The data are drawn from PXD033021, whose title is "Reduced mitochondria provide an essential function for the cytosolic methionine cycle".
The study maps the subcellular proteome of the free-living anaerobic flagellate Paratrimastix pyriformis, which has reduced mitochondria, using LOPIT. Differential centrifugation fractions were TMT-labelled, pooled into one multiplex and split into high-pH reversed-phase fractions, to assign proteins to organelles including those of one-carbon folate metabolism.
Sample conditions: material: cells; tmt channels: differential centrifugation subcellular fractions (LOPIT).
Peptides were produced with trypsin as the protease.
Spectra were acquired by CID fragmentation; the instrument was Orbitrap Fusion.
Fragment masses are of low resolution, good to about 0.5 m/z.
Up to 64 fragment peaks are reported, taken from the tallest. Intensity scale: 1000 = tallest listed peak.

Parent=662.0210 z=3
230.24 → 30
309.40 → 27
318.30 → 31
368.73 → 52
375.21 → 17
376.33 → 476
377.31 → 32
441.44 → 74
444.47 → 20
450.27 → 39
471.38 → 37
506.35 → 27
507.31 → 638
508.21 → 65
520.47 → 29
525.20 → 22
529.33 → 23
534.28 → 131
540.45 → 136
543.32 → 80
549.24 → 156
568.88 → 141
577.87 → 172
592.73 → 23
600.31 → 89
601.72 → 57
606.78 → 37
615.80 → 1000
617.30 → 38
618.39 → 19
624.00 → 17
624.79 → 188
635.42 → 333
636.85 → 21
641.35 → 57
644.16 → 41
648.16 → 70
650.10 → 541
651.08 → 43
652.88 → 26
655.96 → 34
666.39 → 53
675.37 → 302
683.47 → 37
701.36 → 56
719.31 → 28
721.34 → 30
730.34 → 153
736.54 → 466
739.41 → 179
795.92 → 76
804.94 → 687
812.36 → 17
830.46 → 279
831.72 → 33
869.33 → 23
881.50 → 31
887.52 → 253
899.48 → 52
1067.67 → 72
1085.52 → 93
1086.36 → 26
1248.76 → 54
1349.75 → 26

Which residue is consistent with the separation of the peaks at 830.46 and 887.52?
With a residue mass of 57.02, glycine (G) matches the gap of 57.06.

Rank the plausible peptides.
- [TMT6plex]-GAIETEGPTYTQMK[TMT6plex]	0.99

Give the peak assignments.
y3^2: 318.30
y4^2: 368.73
y1: 376.33
y1 13C: 377.31
y5^2: 450.27
b3: 471.38
y2: 507.31
y2 13C: 508.21
b9-18^2: 534.28
y7-18^2: 540.45
b9^2: 543.32
y7^2: 549.24
y8-18^2: 568.88
y8^2: 577.87
b4: 600.31
b10-18^2: 615.80
y3-18: 617.30
b10^2: 624.79
y3: 635.42
b11-18^2: 666.39
b11^2: 675.37
b5-18: 683.47
b5: 701.36
b12-18^2: 730.34
y4: 736.54
b12^2: 739.41
b13-18^2: 795.92
b13^2: 804.94
b6: 830.46
y5-18: 881.50
b7: 887.52
y5: 899.48
b9-18: 1067.67
b9: 1085.52
b9 13C: 1086.36
b10: 1248.76
b11: 1349.75

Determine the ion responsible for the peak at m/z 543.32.
What appears at m/z 543.32 is b9^2, namely the first 9 residues (GAIETEGPT), charge 2+.

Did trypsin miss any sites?
None were missed.